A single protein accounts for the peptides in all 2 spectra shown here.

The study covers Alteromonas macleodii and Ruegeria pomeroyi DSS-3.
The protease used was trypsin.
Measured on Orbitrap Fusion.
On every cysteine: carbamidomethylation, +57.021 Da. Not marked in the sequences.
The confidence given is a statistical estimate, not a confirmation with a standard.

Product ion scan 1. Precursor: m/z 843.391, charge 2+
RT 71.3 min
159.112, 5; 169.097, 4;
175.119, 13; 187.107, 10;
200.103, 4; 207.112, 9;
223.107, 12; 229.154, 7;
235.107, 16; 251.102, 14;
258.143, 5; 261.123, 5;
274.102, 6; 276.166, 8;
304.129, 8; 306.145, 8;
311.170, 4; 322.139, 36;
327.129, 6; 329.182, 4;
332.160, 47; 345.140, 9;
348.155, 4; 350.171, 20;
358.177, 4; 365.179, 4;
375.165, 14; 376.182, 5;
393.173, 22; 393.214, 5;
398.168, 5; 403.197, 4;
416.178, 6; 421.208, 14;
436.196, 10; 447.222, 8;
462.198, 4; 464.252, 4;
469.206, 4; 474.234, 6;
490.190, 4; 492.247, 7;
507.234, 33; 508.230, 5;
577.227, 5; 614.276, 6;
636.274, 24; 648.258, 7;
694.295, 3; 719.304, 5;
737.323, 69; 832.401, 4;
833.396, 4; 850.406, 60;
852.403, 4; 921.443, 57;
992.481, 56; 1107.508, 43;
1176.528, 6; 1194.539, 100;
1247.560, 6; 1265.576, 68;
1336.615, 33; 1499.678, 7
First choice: VSYAASDAALTEACTR [99%]
Matched peaks:
* 1194.54 = y11
* 737.32 = y6
* 1265.58 = y12
* 850.41 = y7
* 921.44 = y8
* 992.48 = y9
* 332.16 = b3-H2O
* 1107.51 = y10
* 322.14 = internal SYA
* 1336.62 = y13
* 507.23 = y4
* 636.27 = y5
* 350.17 = b3
* 235.11 = internal YA
* 251.10 = internal SY
* 421.21 = b4
* 175.12 = y1
* 223.11 = internal SY-CO
* 436.20 = y3
* 187.11 = b2
* 345.14 = internal AASD
* 207.11 = internal YA-CO
* 304.13 = internal SYA-H2O
* 276.17 = y2
* 306.15 = internal YAA
* 1499.68 = y14
* 492.25 = b5
* 1176.53 = y11-H2O
* 1247.56 = y12-H2O
* 474.23 = b5-H2O
* 274.10 = internal ASD
* 159.11 = a2
* 393.21 = a4
* 464.25 = a5
* 403.20 = b4-H2O
* 169.10 = b2-H2O
* 832.40 = y7-H2O

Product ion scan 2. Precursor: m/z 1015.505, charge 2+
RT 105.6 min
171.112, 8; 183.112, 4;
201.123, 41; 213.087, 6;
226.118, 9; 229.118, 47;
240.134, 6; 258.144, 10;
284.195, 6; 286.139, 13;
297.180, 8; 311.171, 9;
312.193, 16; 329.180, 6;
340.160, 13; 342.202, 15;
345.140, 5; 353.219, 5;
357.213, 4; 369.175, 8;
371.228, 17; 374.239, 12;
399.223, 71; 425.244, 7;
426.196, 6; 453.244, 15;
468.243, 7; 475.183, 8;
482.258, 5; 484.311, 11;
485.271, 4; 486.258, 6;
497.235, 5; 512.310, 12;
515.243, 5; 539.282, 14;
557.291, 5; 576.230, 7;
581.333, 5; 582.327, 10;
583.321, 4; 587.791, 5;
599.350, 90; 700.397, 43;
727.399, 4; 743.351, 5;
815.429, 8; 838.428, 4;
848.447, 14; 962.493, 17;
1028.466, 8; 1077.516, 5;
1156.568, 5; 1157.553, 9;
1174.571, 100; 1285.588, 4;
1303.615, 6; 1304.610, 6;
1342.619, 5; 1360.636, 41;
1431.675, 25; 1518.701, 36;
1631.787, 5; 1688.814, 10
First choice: DIIGLSAGEPDFDTPQNIK [99%]
Matched peaks:
* 1174.57 = y10
* 399.22 = b4
* 229.12 = b2
* 700.40 = y6
* 1360.64 = y12
* 201.12 = a2
* 1518.70 = y14
* 371.23 = a4
* 962.49 = y8
* 342.20 = b3
* 453.24 = internal PQNI
* 340.16 = internal PQN
* 374.24 = y3
* 512.31 = b5
* 484.31 = a5
* 582.33 = y5-NH3
* 1688.81 = y16
* 258.14 = internal GLS
* 226.12 = internal PQ
* 1157.55 = y10-NH3
* 475.18 = internal PDFD
* 815.43 = y7
* 171.11 = internal IG
* 576.23 = internal PDFDT
* 284.20 = internal IIG
* 240.13 = internal GLS-H2O
* 1304.61 = y11 13C
* 329.18 = internal GLSA
* 1303.62 = y11
* 213.09 = internal PD
* 587.79 = y10++
* 1156.57 = y10-H2O
* 345.14 = internal SAGE
* 1342.62 = y12-H2O
* 581.33 = b6-H2O
* 1077.52 = y9
* 1631.79 = y15
* 485.27 = y4-NH3
* 727.40 = b8
* 838.43 = b9-H2O
* 357.21 = y3-NH3

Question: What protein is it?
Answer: Aminotransferase (aspC-2, Q5LTZ6, Ruegeria pomeroyi).

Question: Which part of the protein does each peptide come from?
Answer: DIIGLSAGEPDFDTPQNIK (32-50), VSYAASDAALTEACTR (376-391).

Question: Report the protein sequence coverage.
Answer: 35 out of 400 residues (9%).